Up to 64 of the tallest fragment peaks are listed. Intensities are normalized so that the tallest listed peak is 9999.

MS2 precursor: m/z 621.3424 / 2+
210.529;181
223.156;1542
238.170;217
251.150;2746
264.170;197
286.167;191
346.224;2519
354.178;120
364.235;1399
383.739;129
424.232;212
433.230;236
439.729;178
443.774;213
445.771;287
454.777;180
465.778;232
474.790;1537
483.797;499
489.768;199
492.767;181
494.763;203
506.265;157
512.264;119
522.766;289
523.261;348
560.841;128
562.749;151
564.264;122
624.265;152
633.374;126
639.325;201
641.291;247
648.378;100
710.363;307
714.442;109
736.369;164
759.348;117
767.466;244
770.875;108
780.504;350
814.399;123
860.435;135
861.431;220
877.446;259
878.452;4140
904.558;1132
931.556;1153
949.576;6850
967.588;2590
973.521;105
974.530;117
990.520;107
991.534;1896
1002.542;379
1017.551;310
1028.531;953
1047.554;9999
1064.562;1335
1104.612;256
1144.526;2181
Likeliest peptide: HLIPAANTGESK[+4.0251] (99%)
Modifications: a SILAC label on K12; Mass error: -0.9 ppm; Bonds covered: 7 of 11; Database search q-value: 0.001; From protein: 14-3-3 protein epsilon (YWHAE, P62258); Protein positions: 107-118; Organism: Homo sapiens; Observed mass: 1240.670 Da
What each peak is:
- y2, 238.17
- y4, 424.23
- y6, 639.33
- y7, 710.36
- y9, 878.45
- y9++, 439.73
- y10, 991.53
- y11, 1104.61
- b2, 251.15
- b3, 364.24
- y9-H2O, 860.44
- y9-NH3, 861.43
- y10-H2O, 973.52
- b3-H2O, 346.22
- a2, 223.16
- internal PAAN, 354.18
- y10-H2O isotope, 974.53

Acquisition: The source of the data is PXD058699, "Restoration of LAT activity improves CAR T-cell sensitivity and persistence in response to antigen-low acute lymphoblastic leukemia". The sample is from Homo sapiens. The protease here was trypsin. The instrument was Q Exactive HF-X. These are deconvoluted peaks, so an ion of higher charge, the precursor included, can appear at its 1+ m/z.